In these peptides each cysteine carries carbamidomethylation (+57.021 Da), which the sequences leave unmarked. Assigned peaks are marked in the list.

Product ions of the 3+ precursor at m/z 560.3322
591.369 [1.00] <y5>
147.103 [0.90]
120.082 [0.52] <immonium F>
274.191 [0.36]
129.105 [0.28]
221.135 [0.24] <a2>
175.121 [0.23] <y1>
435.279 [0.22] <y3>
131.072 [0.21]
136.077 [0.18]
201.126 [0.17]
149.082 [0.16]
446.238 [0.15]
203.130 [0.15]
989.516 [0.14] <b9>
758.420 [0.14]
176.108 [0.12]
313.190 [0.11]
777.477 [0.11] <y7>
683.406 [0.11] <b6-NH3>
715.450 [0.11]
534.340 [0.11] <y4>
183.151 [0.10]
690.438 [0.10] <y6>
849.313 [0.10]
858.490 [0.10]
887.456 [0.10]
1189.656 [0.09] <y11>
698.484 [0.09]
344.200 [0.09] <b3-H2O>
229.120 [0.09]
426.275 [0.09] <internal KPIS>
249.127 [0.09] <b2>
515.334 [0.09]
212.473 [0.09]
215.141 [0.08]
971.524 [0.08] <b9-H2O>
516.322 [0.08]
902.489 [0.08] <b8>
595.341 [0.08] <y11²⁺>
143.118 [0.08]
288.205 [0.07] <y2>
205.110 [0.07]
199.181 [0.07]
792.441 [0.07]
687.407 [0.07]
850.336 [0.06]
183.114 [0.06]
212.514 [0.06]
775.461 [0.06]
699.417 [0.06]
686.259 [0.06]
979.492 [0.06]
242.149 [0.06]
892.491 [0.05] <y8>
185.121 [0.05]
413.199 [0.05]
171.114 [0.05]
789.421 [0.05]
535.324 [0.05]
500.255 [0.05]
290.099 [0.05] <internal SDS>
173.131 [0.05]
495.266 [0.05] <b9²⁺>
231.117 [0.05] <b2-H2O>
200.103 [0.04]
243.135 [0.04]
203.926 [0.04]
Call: FTLKPISDSVGVFLR
Probability: 0.99
Molecular formula: C79H127N19O21; Error: +17.5 ppm; Explained intensity: 41%; Backbone bonds with an ion: 10 of 14; From protein: Calcium uniporter protein, mitochondrial (MCU, Q8NE86); Position in protein: 99-113; Measured neutral mass: 1677.975 Da; Stretches of unproven order: F1-T2, L3-K4, P5-S7

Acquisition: Taxonomy: Homo sapiens. Recorded for this sample: strain: HK-2; material: cells; treatment: sodium oxalate. Peptides were produced with trypsin as the protease. Instrument = Q Exactive; fragmentation = HCD.